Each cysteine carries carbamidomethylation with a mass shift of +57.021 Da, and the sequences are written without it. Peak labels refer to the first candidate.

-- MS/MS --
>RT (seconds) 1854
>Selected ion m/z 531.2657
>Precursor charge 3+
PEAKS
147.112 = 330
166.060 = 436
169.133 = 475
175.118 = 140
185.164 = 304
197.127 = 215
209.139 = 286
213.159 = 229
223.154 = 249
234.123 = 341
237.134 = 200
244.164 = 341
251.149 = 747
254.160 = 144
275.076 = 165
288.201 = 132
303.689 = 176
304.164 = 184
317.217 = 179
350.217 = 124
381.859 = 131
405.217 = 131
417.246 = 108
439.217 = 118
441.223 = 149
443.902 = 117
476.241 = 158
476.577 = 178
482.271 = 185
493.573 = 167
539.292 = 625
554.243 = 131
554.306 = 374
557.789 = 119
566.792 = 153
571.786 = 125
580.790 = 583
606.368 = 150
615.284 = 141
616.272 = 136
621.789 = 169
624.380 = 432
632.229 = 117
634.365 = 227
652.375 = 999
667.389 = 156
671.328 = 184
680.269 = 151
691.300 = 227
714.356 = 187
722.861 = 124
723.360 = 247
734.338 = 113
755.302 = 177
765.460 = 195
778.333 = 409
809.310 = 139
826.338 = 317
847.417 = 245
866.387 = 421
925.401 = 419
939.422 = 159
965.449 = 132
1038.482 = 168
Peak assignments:
mz,ion
147.11,y1 +K
439.22,y3 +YE
554.24,y4 +D
691.30,y5 +H
778.33,y6 +S
925.40,y7 +F
1038.48,y8 +L
621.79,y10^2 +GF
671.33,y11^2 +V
493.57,y12^3 +H
251.15,b2 +IH
350.22,b3 +V
554.31,b5 +GF
667.39,b6 +L
223.15,a2
304.16,internal VGF
417.25,internal VGFL
441.22,internal HVGF
Peptide matches:
1) IHVGFLFSHDYEK	confident, 99%
Mods: none; Elemental formula: C76H106N18O20; Calculated mass: 1590.7831 Da; Backbone bonds with an ion: 10 of 12; Protein's organism: Flavobacterium johnsoniae; Observed mass: 1590.775 Da

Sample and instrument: The origin of the sample is Flavobacterium johnsoniae UW101. Sample details: strain: UW101; material: soluble fraction; extract: SDS-PAGE gel bands, trypsin digest. The peptides result from digestion with trypsin. Spectrometer: Orbitrap Fusion Lumos.